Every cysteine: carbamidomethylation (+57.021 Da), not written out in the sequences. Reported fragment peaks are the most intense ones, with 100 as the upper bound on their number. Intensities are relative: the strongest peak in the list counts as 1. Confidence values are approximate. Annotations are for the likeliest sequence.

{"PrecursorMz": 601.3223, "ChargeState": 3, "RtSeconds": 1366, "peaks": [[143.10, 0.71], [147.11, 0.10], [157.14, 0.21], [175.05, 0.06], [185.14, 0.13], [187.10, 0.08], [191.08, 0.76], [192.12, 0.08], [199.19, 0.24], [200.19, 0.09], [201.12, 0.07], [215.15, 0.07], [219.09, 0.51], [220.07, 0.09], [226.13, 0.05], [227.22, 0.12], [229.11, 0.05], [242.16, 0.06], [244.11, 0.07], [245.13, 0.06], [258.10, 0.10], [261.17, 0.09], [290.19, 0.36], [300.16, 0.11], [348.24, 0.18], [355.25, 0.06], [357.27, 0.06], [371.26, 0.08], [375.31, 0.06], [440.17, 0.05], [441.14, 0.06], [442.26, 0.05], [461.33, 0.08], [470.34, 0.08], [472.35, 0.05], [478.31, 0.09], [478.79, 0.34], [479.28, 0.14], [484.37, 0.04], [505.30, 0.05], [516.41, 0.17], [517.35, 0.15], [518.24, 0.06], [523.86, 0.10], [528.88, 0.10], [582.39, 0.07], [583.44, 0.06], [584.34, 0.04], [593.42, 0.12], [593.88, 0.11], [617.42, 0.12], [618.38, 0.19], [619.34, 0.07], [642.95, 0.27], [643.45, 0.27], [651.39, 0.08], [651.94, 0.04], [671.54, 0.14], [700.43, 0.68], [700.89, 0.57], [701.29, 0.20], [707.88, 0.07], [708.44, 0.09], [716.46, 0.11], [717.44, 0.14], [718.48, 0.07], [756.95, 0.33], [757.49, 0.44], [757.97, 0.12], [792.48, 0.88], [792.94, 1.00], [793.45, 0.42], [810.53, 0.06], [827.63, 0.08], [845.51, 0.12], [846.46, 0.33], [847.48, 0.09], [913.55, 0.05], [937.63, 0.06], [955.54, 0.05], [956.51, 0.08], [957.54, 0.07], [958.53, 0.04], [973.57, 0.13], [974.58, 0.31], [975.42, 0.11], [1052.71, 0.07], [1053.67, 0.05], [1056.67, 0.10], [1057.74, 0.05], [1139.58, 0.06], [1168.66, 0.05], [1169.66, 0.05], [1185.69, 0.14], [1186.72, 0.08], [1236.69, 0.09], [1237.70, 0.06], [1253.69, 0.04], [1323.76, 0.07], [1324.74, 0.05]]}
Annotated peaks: y1+ +K at 147.11; y2+ +N at 261.17; y3+ +S at 348.24; y4+ +L at 461.33; y7+ +RPI at 827.63; y8+ +Q at 955.54; y8++ at 478.31; y9+ +T at 1056.67; y10+ +E at 1185.69; y10++ at 593.42; y11++ +V at 642.95; y12++ +D at 700.43; y13++ +I at 756.95; y14++ +A at 792.94; b2+ +SM at 219.09; b3+ +A at 290.19; b6+ +IDV at 617.42; y7-NH3+ at 810.53; y8-H2O+ at 937.63; b9-H2O++ at 479.28; b12-H2O+ at 1323.76; a2+ at 191.08; y9++ or y14+++ at 528.88; y6+ or b12++ at 671.54; y9+ iso1 at 1057.74; y10+ iso1 at 1186.72
Plausible peptides:
1) SMAIDVETQRPILSNK (confidence 99%)
Mass error: +2.6 ppm; Explained intensity: 37%; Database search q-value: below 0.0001; Protein match: Dihydroorotate dehydrogenase (pyrD, A9A3M4); Precursor neutral mass: 1800.945 Da

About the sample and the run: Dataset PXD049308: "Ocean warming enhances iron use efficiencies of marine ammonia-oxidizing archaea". Derived from Nitrosopumilus maritimus SCM1. Recorded for this sample: strain: SCM1; material: whole cells; medium: trace metal clean medium with 1 mM ammonia. Enzyme: trypsin. What were the spectra measured on? Orbitrap Fusion. Fragment tolerance: 0.5 m/z.